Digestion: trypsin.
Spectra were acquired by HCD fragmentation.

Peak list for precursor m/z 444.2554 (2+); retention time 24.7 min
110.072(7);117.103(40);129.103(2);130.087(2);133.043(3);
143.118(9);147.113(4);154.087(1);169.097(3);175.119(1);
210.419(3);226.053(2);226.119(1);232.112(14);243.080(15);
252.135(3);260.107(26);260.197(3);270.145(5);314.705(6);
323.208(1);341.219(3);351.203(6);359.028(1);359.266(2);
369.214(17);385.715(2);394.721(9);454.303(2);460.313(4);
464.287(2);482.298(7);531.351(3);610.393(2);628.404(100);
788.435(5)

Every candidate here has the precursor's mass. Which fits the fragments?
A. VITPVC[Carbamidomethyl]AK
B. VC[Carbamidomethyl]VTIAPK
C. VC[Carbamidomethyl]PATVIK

Which one? C, VC[Carbamidomethyl]PATVIK.

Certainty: 0.99
What each peak is:
147.113 y(1)
260.197 y(2)
359.266 y(3)
460.313 y(4)
531.351 y(5)
628.404 y(6)
314.705 y(6)^2
788.435 y(7)
394.721 y(7)^2
260.107 b(2)
129.103 y(1)-H2O
130.087 y(1)-NH3
610.393 y(6)-H2O
385.715 y(7)-H2O^2
232.112 a(2)
169.097 internal PA
252.135 internal PAT-H2O
270.145 internal PAT
369.214 internal PATV
482.298 internal PATVI
133.043 C(cam) immonium